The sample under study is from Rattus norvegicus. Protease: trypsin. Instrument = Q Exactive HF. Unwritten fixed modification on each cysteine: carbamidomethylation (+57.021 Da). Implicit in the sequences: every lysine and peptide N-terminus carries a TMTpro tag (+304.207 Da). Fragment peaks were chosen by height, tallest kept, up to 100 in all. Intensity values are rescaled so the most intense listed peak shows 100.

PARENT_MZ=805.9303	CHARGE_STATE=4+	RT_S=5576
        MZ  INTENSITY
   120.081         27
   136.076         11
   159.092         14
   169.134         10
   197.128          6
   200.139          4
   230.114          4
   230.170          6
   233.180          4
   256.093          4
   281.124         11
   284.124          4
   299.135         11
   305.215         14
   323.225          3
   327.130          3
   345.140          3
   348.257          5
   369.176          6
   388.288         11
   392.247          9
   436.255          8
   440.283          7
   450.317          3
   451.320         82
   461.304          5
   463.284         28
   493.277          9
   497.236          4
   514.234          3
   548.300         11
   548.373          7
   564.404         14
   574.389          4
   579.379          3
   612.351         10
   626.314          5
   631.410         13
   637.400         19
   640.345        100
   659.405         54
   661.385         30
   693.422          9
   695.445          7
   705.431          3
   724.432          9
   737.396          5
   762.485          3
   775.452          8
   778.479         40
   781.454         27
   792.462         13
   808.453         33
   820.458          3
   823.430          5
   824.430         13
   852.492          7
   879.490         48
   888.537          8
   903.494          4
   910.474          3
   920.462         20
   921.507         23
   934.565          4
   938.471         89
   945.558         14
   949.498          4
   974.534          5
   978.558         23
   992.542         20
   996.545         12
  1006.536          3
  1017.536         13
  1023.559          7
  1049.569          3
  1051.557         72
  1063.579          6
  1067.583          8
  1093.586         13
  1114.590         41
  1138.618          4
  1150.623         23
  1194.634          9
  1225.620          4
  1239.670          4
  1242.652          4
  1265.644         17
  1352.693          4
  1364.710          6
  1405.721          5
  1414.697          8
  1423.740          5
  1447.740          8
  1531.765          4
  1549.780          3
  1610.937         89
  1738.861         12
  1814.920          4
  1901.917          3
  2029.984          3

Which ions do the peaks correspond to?
y1 +K 451.320, y2 +W 637.400, y3 +S 724.432, y4 +G 781.454, y5 +A 852.492, y7 +GS 996.545, y8 +A 1067.583, y9 +A 1138.618, y10 +T 1239.670, b2 +QD 548.300, b3 +L 661.385, b4 +F 808.453, b5 +A 879.490, b6 +V 978.558, b7 +D 1093.586, b8 +T 1194.634, b10 +QT 1423.740, y6-H2O 921.507, y8-H2O 1049.569, b10-H2O 1405.721, b12-H2O 1549.780, int(DTQ-H2O) 327.130, int(DTQ) 345.140, immonium F 120.081, immonium W 159.092, intact tag 305.215

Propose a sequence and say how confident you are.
{"QDLFAVDTQTGSITSLTAAGSAGSWK": "99%"}

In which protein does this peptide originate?
Acylamino-acid-releasing enzyme (Apeh, P13676), residues 386 to 411.

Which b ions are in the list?
b2, b3, b4, b5, b6, b7, b8 and b10.